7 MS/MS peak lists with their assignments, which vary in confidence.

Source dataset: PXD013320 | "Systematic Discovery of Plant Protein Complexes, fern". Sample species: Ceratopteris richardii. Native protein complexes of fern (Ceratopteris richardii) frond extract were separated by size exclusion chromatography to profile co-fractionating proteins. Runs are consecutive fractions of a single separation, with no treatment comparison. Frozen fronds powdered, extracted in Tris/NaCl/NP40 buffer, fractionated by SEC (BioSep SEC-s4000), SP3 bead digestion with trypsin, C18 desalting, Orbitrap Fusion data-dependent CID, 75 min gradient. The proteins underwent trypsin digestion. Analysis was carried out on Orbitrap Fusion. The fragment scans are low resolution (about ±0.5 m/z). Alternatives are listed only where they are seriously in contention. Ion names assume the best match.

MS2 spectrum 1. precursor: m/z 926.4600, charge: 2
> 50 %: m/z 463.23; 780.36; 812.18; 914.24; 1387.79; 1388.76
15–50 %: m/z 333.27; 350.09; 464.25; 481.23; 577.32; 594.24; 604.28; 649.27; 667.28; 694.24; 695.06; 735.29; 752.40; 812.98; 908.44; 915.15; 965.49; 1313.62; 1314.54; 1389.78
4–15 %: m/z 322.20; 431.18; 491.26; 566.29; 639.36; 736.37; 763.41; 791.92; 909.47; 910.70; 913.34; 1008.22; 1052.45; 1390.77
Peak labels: y6 = 752.40; y15^2 = 812.18; b9 = 914.24; y6-NH3 = 735.29; b6-H2O = 577.32; b9 13C = 915.15
Top candidate: VEPVLGGFDADN[Deamidated]YVTVR (confidence 40%)

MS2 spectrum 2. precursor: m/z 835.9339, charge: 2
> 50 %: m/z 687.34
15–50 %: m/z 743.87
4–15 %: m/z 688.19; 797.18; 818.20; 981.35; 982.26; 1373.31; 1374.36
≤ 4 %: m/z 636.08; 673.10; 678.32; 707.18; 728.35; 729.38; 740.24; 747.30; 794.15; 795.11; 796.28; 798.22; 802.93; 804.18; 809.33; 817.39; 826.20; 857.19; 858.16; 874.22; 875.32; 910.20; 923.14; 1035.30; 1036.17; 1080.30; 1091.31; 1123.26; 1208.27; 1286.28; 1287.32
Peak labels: y6 = 636.08; y13 = 1373.31; y13^2 = 687.34; y14^2 = 743.87; y13 13C = 1374.36
Top candidate: AIIPGQDIQVTTDN[Deamidated]GK (confidence 25%)

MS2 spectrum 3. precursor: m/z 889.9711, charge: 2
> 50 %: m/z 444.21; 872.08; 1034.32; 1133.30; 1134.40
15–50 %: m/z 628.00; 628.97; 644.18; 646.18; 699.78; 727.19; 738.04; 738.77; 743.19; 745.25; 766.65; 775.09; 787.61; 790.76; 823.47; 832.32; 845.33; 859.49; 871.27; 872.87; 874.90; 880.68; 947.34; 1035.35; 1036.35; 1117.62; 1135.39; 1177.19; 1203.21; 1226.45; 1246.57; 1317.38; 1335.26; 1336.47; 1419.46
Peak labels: y4 = 444.21; y6 = 644.18; y7 = 743.19; y9 = 947.34; y10 = 1034.32; y11 = 1133.30; y12 = 1246.57; y16^2 = 787.61; b7 = 646.18; b8 = 745.25; b9 = 832.32; b11 = 1036.35; b7-H2O = 628.00; b8-H2O = 727.19; b10-H2O = 871.27; precursor-H2O^2 = 880.68; y10 13C = 1035.35; y11 13C = 1134.40
Top candidate: GFVGN[Deamidated]GIVSGFVSLPAEK (confidence 80%)

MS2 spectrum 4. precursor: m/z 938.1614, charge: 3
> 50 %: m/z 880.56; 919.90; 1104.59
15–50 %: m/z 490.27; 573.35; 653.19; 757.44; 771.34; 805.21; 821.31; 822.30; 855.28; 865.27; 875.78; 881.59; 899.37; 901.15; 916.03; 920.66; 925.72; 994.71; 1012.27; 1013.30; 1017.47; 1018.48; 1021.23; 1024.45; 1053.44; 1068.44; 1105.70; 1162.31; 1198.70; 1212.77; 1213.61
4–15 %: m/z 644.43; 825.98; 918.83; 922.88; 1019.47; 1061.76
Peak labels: y5 = 573.35; y6 = 644.43; y7 = 757.44; y9 = 1017.47; y10 = 1104.59; y15^2 = 821.31; y16^2 = 865.27; y19^2 = 1021.23; b4 = 490.27; b7 = 771.34; b8 = 899.37; b15^2 = 805.21; b23^2 = 1212.77; y19-H2O^2 or b9 = 1012.27; y9 13C = 1018.48; y10 13C = 1105.70
Top candidate: TLFQPAIQLASSGFM[Oxidation]VSPYLANAIQK via the M+1 peak (confidence 90%)
Calculated monoisotopic mass: 2810.4677 Da; Species: Ceratopteris richardii; Order not fixed by the main ion series: T1-Q4, P5-I7, L9-A10, S12-M15, P18-Y19, N22-A23, I24-K26

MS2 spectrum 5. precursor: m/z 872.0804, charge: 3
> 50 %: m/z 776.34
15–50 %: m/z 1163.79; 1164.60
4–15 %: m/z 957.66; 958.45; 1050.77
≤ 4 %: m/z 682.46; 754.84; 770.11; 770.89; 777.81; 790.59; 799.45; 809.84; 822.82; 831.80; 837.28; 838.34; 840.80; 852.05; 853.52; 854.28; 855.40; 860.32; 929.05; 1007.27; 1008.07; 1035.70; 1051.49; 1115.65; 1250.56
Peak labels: y18^2 = 957.66; y20^2 = 1050.77; y22^2 = 1163.79; y22^3 = 776.34
Top candidate: WTPESVGDYASGTNHVLPTYGYAK via the M+1 peak (confidence 85%)
Calculated monoisotopic mass: 2612.2183 Da; Species: Ceratopteris richardii; Order not fixed by the main ion series: W1-T2, P3-E4, S5-V6, G7-K24

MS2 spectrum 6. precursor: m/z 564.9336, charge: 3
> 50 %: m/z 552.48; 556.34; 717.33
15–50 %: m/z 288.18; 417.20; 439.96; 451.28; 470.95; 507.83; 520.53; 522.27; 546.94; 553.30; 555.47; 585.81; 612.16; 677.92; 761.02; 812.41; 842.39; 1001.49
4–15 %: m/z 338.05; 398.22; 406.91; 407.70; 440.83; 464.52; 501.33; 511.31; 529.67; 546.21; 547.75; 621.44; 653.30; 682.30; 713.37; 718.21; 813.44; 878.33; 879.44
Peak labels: y3 = 451.28; y4 = 522.27; y5 = 653.30; y8^2 = 470.95; y10^2 = 556.34; y14^2 = 761.02; y14^3 = 507.83; b11^2 = 520.53; b12^2 = 585.81; b13^2 = 621.44; b14^2 = 677.92; b11-H2O^2 = 511.31; y2 or b4-H2O = 338.05
Top candidate: GNPSHSATTGEMAIYR via the M+1 peak (confidence 90%)
Calculated monoisotopic mass: 1690.7733 Da; Species: Ceratopteris richardii; Order not fixed by the main ion series: G1-N2, P3-S6, A7-T8, T9-E11, Y15-R16

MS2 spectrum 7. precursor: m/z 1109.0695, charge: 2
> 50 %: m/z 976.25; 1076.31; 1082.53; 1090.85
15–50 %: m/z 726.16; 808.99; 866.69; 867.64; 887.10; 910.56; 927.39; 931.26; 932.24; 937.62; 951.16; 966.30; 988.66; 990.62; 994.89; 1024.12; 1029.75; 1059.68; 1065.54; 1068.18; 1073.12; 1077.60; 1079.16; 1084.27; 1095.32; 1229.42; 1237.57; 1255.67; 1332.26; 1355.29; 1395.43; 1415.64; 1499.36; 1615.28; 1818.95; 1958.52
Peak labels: y9 = 1029.75; y11 = 1229.42; y13 = 1415.64; y17^2 = 910.56; b7-H2O = 726.16
Top candidate: HGSDEAM[Oxidation]GSVSIPLIELFAVK via the M+1 peak (confidence 60%)